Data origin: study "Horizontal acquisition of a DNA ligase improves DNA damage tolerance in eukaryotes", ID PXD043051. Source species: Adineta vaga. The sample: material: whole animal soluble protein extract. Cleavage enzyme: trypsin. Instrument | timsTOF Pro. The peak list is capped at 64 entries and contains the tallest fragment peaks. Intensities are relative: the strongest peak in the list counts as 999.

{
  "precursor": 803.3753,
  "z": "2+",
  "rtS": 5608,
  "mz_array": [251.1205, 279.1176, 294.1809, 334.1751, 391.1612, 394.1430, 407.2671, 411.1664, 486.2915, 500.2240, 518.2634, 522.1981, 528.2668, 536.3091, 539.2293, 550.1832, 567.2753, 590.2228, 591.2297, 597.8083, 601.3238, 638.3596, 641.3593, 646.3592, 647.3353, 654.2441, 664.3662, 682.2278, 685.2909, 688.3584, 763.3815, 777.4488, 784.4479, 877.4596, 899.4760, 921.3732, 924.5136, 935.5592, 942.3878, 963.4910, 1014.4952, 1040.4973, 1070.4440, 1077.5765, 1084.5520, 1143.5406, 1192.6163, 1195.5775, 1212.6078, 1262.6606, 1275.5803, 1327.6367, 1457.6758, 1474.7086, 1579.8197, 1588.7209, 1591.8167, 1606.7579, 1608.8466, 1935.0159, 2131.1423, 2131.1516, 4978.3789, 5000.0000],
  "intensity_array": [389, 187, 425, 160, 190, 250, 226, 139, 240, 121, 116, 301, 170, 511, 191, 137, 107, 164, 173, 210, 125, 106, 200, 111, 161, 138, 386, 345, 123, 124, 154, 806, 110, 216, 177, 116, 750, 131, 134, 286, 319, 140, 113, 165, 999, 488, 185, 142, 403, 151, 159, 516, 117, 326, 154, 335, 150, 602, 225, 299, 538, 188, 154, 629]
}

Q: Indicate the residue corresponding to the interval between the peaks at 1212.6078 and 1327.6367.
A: The gap equals 115.0289 and corresponds to aspartate (D), which has a residue mass of 115.0269.

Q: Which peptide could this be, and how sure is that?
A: MFDQC(+57.02)FLQELFK (99%)

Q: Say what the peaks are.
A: 251.1205 [a(2)]; 279.1176 [b(2)]; 294.1809 [y(2)]; 391.1612 [internal FDQ]; 394.1430 [b(3)]; 407.2671 [y(3)]; 518.2634 [internal FLQE]; 522.1981 [b(4)]; 536.3091 [y(4)]; 597.8083 [y(9)-H2O++]; 646.3592 [y(5)-H2O]; 647.3353 [y(5)-NH3]; 664.3662 [y(5)]; 682.2278 [b(5)]; 777.4488 [y(6)]; 924.5136 [y(7)]; 942.3878 [b(7)]; 1070.4440 [b(8)]; 1084.5520 [y(8)]; 1195.5775 [y(9)-NH3]; 1212.6078 [y(9)]; 1327.6367 [y(10)]; 1457.6758 [y(11)-NH3]; 1474.7086 [y(11)]

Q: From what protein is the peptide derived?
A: WASH complex subunit 7 (XAT740_LOCUS29918, A0A815F5W1, Adineta ricciae), residues 670 to 681 (not unique: other genes encoding it, 1).